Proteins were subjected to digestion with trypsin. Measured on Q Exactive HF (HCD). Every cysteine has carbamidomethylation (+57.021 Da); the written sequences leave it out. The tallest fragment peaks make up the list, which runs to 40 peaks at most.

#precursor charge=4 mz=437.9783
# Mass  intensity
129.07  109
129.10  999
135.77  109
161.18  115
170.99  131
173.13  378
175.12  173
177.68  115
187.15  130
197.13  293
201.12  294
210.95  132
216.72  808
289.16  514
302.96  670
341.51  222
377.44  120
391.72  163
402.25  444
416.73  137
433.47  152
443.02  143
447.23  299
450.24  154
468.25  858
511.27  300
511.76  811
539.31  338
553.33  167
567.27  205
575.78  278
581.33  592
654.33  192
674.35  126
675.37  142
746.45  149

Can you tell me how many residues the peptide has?
14 residues long.

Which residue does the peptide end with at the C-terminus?
R = arginine.

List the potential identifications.
(pyro)-QIKDLEQEKDHLNR
Confidence in the match: very strong
Runners-up: none close

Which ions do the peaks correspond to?
y1 175.12
a2 197.13
y2 289.16
y6^2 391.72
y3 402.25
prec-H2O^4 433.47
y7-H2O^2 447.23
b4-H2O 450.24
b4 468.25
y8-H2O^2 511.27
y8-NH3^2 511.76
y4 539.31
a5 553.33
y9-H2O^2 575.78
b5 581.33
y5 654.33

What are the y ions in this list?
y1, y2, y3, y4, y5 and y6.

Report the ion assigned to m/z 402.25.
The peak at m/z 402.25 belongs to y3, i.e. the last 3 residues (LNR), charge 1+.